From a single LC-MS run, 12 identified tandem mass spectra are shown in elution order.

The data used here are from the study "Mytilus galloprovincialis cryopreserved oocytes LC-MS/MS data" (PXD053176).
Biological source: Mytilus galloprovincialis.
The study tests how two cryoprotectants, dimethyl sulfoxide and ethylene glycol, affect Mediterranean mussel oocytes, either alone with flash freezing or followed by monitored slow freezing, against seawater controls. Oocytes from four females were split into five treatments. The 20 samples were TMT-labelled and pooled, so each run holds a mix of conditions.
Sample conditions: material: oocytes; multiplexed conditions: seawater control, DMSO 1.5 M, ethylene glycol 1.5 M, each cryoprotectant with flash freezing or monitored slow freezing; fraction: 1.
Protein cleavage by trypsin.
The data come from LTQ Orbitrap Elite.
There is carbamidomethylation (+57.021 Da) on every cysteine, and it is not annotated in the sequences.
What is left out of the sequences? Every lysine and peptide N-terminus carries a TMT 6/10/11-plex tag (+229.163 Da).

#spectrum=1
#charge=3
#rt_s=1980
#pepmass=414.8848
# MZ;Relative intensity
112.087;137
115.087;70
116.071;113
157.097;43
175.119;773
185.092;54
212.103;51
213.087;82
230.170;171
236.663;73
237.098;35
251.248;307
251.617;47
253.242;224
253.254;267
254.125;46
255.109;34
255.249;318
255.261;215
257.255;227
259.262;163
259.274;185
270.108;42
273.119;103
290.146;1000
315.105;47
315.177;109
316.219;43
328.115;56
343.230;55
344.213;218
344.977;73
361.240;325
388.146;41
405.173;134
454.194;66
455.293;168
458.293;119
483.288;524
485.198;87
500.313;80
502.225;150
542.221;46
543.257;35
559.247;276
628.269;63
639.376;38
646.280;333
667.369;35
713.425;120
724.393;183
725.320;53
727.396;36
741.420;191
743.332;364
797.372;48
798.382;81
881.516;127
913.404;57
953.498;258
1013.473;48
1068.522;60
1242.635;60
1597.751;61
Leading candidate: NRPSGPDDR
Confidence in the match: near certain
Not ruled out: none found
Calculated monoisotopic mass: 1241.6316 Da; Matched intensity: 61%; Bond coverage: 8 of 8; Species: Mytilus galloprovincialis
Marked peaks: 112.087 [imm. R-NH3]; 157.097 [internal-PS-CO]; 175.119 [y1]; 185.092 [internal-PS]; 213.087 [internal-PD]; 230.170 [tag ion]; 251.617 [y4++]; 270.108 [internal-GPD]; 273.119 [y2-NH3]; 290.146 [y2]; 316.219 [a1]; 328.115 [internal-PDD]; 344.213 [b1]; 388.146 [y3-NH3]; 405.173 [y3]; 454.194 [internal-PSGPD]; 483.288 [b2-NH3]; 485.198 [y4-NH3]; 500.313 [b2]; 502.225 [y4]; 542.221 [y5-NH3]; 559.247 [y5]; 628.269 [y6-H2O]; 646.280 [y6]; 667.369 [b4-NH3]; 713.425 [a5]; 724.393 [b5-NH3]; 725.320 [y7-H2O]; 741.420 [b5]; 743.332 [y7]; 953.498 [b7]; 1068.522 [b8]; 1242.635 [prec]

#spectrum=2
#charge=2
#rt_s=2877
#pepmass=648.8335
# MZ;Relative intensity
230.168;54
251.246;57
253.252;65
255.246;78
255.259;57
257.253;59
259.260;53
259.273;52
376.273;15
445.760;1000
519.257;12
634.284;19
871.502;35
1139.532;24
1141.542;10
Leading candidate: SSDDESAK
Confidence in the match: very likely
Not ruled out: none found
Calculated monoisotopic mass: 1295.6611 Da; Matched intensity: 6%; Bond coverage: 3 of 7; Species: Mytilus galloprovincialis
Marked peaks: 230.168 [tag ion]; 376.273 [y1]; 519.257 [b3]; 634.284 [b4]

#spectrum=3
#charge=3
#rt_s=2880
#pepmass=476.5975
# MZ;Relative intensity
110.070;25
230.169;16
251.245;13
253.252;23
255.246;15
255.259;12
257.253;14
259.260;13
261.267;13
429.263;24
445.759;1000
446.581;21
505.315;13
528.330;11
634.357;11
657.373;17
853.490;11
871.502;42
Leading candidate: AQVEHEEK
Confidence in the match: very likely
Not ruled out: none found
Calculated monoisotopic mass: 1426.7822 Da; Matched intensity: 9%; Bond coverage: 5 of 7; Species: Mytilus galloprovincialis
Marked peaks: 110.070 [imm. H]; 230.169 [tag ion]; 429.263 [b2]; 505.315 [y2]; 528.330 [b3]; 634.357 [y3]; 657.373 [b4]

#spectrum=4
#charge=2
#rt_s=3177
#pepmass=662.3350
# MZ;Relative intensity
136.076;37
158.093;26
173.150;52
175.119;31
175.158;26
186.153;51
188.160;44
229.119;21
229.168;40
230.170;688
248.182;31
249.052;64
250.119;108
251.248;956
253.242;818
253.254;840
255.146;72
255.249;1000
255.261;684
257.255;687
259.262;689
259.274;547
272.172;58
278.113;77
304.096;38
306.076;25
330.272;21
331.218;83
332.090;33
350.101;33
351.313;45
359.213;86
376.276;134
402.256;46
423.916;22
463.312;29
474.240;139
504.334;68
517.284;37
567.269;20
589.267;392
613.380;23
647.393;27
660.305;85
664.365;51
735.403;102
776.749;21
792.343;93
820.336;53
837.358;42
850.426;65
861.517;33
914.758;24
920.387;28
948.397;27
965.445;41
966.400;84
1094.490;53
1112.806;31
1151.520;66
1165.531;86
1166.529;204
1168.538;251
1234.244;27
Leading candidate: EDDACQK
Confidence in the match: very likely
Not ruled out: none found
Calculated monoisotopic mass: 1322.6542 Da; Matched intensity: 20%; Bond coverage: 6 of 6
Marked peaks: 230.170 [tag ion]; 331.218 [a1]; 359.213 [b1]; 376.276 [y1]; 474.240 [b2]; 504.334 [y2]; 589.267 [b3]; 660.305 [b4]; 664.365 [y3]; 735.403 [y4]; 792.343 [a5]; 820.336 [b5]; 850.426 [y5]; 948.397 [b6]

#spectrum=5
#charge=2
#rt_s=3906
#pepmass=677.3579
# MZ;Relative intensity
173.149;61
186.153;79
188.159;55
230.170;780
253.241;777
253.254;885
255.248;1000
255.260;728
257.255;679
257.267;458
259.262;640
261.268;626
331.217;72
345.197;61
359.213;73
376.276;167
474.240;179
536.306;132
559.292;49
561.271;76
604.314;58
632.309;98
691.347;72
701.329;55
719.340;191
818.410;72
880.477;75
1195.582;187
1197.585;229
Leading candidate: EDSASVCK
Confidence in the match: very likely
Not ruled out: none found
Calculated monoisotopic mass: 1352.7012 Da; Matched intensity: 24%; Bond coverage: 7 of 7; Species: Mytilus galloprovincialis
Marked peaks: 230.170 [tag ion]; 331.217 [a1]; 359.213 [b1]; 376.276 [y1]; 474.240 [b2]; 536.306 [y2]; 561.271 [b3]; 604.314 [a4]; 632.309 [b4]; 691.347 [a5]; 701.329 [b5-H2O]; 719.340 [b5]; 818.410 [b6]; 880.477 [y6]

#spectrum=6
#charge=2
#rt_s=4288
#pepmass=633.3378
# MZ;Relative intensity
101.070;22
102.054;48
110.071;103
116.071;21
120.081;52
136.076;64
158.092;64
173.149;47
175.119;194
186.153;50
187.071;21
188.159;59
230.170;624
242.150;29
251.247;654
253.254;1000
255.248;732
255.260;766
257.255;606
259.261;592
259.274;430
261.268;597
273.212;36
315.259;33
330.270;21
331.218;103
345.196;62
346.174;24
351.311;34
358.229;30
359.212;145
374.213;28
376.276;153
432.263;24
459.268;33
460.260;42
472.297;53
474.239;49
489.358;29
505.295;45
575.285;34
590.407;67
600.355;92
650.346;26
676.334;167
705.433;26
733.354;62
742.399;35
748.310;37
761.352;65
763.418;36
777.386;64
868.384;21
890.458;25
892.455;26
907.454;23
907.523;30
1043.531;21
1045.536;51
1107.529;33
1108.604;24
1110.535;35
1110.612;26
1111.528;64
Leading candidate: ELQYEQAR
Confidence in the match: very likely
Not ruled out: none found
Calculated monoisotopic mass: 1264.6615 Da; Matched intensity: 17%; Bond coverage: 6 of 7; Species: Mytilus galloprovincialis
Marked peaks: 101.070 [imm. Q]; 102.054 [imm. E]; 136.076 [imm. Y]; 158.092 [y1-NH3]; 175.119 [y1]; 230.170 [tag ion]; 331.218 [a1]; 359.212 [b1]; 374.213 [y3]; 472.297 [b2]; 600.355 [b3]; 763.418 [b4]; 892.455 [b5]; 907.454 [y7]

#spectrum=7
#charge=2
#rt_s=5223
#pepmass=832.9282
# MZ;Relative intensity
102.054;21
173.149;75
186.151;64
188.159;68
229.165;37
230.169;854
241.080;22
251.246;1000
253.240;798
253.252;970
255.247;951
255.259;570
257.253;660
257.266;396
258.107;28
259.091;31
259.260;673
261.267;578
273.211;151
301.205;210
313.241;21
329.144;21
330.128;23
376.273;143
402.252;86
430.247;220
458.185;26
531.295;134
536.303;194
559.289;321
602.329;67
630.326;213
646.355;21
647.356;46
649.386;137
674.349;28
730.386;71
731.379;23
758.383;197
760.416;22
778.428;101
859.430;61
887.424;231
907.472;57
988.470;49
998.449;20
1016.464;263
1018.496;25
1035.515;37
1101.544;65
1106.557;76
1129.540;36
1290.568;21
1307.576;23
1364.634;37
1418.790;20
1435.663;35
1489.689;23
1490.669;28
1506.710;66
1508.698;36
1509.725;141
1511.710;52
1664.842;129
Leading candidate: AEEAQEELCK
Confidence in the match: near certain
Not ruled out: none found
Calculated monoisotopic mass: 1663.8493 Da; Matched intensity: 35%; Bond coverage: 9 of 9; Species: Mytilus galloprovincialis
Marked peaks: 102.054 [imm. E]; 230.169 [tag ion]; 273.211 [a1]; 301.205 [b1]; 329.144 [internal-EAQ]; 330.128 [internal-EEA]; 376.273 [y1]; 402.252 [a2]; 430.247 [b2]; 458.185 [internal-EEAQ]; 531.295 [a3]; 536.303 [y2]; 559.289 [b3]; 602.329 [a4]; 630.326 [b4]; 649.386 [y3]; 730.386 [a5]; 758.383 [b5]; 760.416 [y4-H2O]; 778.428 [y4]; 859.430 [a6]; 887.424 [b6]; 907.472 [y5]; 988.470 [a7]; 998.449 [b7-H2O]; 1016.464 [b7]; 1018.496 [y6-NH3]; 1106.557 [y7]; 1129.540 [b8]; 1664.842 [prec]

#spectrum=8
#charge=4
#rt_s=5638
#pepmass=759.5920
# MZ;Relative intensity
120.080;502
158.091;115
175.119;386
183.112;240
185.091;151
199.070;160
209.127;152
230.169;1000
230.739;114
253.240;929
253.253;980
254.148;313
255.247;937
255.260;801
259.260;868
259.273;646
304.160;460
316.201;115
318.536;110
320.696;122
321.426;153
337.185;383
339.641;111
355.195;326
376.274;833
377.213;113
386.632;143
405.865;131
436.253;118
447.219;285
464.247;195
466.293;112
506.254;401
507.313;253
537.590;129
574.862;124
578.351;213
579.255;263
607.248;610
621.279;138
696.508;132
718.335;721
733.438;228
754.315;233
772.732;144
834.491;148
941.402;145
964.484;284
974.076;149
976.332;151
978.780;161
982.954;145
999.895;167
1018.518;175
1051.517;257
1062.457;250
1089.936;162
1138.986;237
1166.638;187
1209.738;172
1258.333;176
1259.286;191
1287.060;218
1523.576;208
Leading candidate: GCCFSSEDDKDTLTNEPDETTR
Confidence in the match: very likely
Not ruled out: none found
Calculated monoisotopic mass: 3034.3538 Da; Matched intensity: 26%; Bond coverage: 9 of 21; Species: Mytilus galloprovincialis
Marked peaks: 120.080 [imm. F]; 158.091 [y1-NH3]; 175.119 [y1]; 230.169 [tag ion]; 377.213 [y3]; 447.219 [b2]; 506.254 [y4]; 579.255 [a3]; 607.248 [b3]; 621.279 [y5]; 718.335 [y6]; 754.315 [b4]; 1062.457 [y9]

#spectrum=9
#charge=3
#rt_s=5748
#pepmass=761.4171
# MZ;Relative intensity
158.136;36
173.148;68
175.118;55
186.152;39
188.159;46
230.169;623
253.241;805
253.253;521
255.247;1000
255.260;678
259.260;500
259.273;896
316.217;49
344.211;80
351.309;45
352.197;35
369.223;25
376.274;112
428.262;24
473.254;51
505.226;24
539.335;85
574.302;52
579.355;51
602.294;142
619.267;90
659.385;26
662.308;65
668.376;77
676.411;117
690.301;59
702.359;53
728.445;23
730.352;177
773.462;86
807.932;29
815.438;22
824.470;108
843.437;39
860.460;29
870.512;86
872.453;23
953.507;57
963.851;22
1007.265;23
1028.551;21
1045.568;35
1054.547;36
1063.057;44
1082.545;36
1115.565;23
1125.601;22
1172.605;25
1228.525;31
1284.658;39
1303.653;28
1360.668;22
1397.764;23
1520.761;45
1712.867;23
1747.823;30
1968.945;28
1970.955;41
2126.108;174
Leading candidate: NEEQLKEEGVEYK
Confidence in the match: very likely
Not ruled out: none found
Calculated monoisotopic mass: 2281.2410 Da; Matched intensity: 23%; Bond coverage: 11 of 12; Species: Mytilus galloprovincialis
Marked peaks: 230.169 [tag ion]; 316.217 [a1]; 344.211 [b1]; 376.274 [y1]; 473.254 [b2]; 539.335 [y2]; 574.302 [a3]; 602.294 [b3]; 668.376 [y3]; 702.359 [a4]; 730.352 [b4]; 807.932 [b10++]; 815.438 [a5]; 824.470 [y5]; 843.437 [b5]; 872.453 [b11++]; 953.507 [y6]; 1082.545 [y7]

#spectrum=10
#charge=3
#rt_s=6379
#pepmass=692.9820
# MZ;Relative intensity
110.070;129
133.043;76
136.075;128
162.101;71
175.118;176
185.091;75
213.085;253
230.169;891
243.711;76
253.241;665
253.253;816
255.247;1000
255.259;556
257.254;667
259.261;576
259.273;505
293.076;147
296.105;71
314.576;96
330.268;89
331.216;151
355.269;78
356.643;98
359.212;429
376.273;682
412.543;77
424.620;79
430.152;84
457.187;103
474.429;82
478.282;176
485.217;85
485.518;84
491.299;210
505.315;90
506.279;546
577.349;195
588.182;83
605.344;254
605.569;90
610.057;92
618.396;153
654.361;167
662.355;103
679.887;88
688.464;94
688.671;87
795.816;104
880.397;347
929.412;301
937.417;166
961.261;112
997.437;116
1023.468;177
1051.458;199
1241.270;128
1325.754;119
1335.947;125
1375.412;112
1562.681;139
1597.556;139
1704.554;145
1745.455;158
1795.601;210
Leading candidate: EFVCDGNPDCYDK
Confidence in the match: near certain
Not ruled out: none found
Calculated monoisotopic mass: 2075.9334 Da; Matched intensity: 36%; Bond coverage: 10 of 12
Marked peaks: 133.043 [imm. C(cam)]; 136.075 [imm. Y]; 230.169 [tag ion]; 331.216 [a1]; 359.212 [b1]; 376.273 [y1]; 478.282 [a2]; 491.299 [y2]; 506.279 [b2]; 577.349 [a3]; 605.344 [b3]; 654.361 [y3]; 880.397 [b5]; 929.412 [y5]; 937.417 [b6]; 1023.468 [a7]; 1051.458 [b7]

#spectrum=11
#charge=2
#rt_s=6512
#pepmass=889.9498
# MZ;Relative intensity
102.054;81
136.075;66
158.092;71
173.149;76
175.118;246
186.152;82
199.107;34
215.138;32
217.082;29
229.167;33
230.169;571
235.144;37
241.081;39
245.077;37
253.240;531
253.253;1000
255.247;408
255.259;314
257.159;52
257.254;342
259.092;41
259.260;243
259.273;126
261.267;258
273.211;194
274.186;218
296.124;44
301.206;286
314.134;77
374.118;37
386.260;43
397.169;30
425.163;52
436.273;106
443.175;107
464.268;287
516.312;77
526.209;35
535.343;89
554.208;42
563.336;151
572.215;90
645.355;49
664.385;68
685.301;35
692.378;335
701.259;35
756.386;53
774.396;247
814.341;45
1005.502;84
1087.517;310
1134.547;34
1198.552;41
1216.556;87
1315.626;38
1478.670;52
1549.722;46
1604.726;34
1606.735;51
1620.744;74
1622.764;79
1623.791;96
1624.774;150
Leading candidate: AYVEPTDEELEVR
Confidence in the match: near certain
Not ruled out: none found
Calculated monoisotopic mass: 1777.8937 Da; Matched intensity: 48%; Bond coverage: 9 of 12; Species: Mytilus galloprovincialis
Marked peaks: 102.054 [imm. E]; 136.075 [imm. Y]; 158.092 [y1-NH3]; 175.118 [y1]; 230.169 [tag ion]; 257.159 [y2-NH3]; 273.211 [a1]; 274.186 [y2]; 296.124 [internal-PTD-H2O]; 301.206 [b1]; 314.134 [internal-PTD]; 374.118 [internal-DEE]; 436.273 [a2]; 443.175 [internal-EPTD]; 464.268 [b2]; 516.312 [y4]; 535.343 [a3]; 563.336 [b3]; 572.215 [internal-PTDEE]; 645.355 [y5]; 664.385 [a4]; 685.301 [internal-PTDEEL]; 692.378 [b4]; 756.386 [y6-H2O]; 774.396 [y6]; 1005.502 [b7]; 1087.517 [y9]; 1134.547 [b8]; 1198.552 [y10-H2O]; 1216.556 [y10]; 1315.626 [y11]

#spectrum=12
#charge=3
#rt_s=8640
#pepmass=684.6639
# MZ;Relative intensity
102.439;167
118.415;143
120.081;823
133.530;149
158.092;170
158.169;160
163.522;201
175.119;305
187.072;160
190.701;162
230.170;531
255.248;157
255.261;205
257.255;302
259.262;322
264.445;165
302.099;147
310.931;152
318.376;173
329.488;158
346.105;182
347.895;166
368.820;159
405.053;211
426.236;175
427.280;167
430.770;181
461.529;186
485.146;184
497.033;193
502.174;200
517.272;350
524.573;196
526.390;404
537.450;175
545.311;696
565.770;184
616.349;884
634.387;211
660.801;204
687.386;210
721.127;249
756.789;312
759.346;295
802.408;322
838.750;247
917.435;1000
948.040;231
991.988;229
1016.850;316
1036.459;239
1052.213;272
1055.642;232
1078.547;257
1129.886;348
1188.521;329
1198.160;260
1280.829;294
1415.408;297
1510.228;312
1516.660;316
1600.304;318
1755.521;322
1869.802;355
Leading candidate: ISDAADDVGDFAEGVADR
Confidence in the match: very likely
Not ruled out: none found
Calculated monoisotopic mass: 2050.9646 Da; Matched intensity: 32%; Bond coverage: 8 of 17; Species: Mytilus galloprovincialis
Marked peaks: 120.081 [imm. F]; 158.092 [y1-NH3]; 175.119 [y1]; 230.170 [tag ion]; 302.099 [internal-ADD]; 517.272 [y5]; 545.311 [b3]; 616.349 [b4]; 687.386 [b5]; 802.408 [b6]; 917.435 [b7]; 1036.459 [y10]